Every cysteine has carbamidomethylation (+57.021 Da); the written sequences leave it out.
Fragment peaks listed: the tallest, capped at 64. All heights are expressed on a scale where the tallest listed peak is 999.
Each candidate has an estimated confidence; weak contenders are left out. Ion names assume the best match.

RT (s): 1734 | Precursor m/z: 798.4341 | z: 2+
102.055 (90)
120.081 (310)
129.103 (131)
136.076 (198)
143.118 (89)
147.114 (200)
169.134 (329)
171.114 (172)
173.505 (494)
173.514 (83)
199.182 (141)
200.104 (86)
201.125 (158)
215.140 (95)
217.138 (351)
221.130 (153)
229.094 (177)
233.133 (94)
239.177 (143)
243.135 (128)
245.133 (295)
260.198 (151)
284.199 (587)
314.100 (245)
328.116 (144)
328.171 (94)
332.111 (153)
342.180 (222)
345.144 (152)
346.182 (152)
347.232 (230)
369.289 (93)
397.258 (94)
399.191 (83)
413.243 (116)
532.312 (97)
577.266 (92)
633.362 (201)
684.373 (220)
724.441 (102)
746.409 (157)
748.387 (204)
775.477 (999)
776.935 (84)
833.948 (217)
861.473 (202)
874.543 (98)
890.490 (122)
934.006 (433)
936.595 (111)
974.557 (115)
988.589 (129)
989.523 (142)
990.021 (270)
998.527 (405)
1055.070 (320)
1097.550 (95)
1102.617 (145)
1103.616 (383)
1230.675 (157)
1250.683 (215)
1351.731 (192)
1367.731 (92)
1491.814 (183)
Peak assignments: 120.081 [imm(F)], 129.103 [y1-H2O], 147.114 [y1], 217.138 [a2], 245.133 [b2], 260.198 [y2], 328.171 [b3-H2O], 346.182 [b3], 347.232 [y3], 775.477 [y7], 874.543 [y8], 988.589 [y9], 1103.616 [y10], 1250.683 [y11], 1351.731 [y12]
ID: LMTFDNVPFAISLK
Conf.: 99%
Lower-ranked matches: n/a
Mods: none
Chemical formula: C75H118N16O20S
Precursor error: +6.7 ppm
Intensity explained: 31%
Backbone bonds with an ion: 9 of 13
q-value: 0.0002
Source protein: Pro-apoptotic serine protease NMA111 (NMA111, P53920)
Location: 951-964
Organism: Saccharomyces cerevisiae
Precursor neutral mass: 1594.854 Da

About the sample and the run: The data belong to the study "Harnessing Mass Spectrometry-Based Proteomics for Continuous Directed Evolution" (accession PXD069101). The sample material stems from Saccharomyces cerevisiae. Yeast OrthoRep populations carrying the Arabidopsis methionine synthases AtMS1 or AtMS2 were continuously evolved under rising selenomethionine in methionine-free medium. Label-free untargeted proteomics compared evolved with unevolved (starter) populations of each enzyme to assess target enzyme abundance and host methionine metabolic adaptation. The sample: method: nano C18 LC, Orbitrap Fusion DDA, label-free. Protease used: trypsin. Fragmentation was done with HCD.